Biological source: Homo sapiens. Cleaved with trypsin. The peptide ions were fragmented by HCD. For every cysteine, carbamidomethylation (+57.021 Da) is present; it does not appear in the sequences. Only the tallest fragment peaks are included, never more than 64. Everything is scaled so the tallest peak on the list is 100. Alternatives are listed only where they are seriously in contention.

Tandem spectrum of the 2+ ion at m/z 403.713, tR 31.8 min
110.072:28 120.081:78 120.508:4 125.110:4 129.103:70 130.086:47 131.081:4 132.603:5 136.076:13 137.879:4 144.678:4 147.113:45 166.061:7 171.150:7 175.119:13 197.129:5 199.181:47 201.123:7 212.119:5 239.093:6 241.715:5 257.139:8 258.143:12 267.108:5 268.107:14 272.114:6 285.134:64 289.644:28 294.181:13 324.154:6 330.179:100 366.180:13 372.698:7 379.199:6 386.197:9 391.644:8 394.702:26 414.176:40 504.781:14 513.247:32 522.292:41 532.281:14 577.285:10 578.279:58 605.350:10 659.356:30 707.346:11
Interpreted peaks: immonium H at 110.072; immonium F at 120.081; y1-H2O at 129.103; y1-NH3 at 130.086; y1 at 147.113; a2 at 257.139; int. HE at 267.108; b2 at 285.134; y2 at 294.181; y5 2+ at 330.179; int. HEV at 366.180; b3 at 414.176; b4 at 513.247; y4 at 522.292; y5 at 659.356
Rank 1: FHEVFK
Estimated probability: 0.95
Alternatives: n/a
Elemental formula: C40H55N9O9 | Monoisotopic mass: 805.4123 Da | Backbone bonds with an ion: 5 of 5 | From protein: Nuclear cap-binding protein subunit 1 (NCBP1, Q09161) | Position in protein: 569-574 | Species: Homo sapiens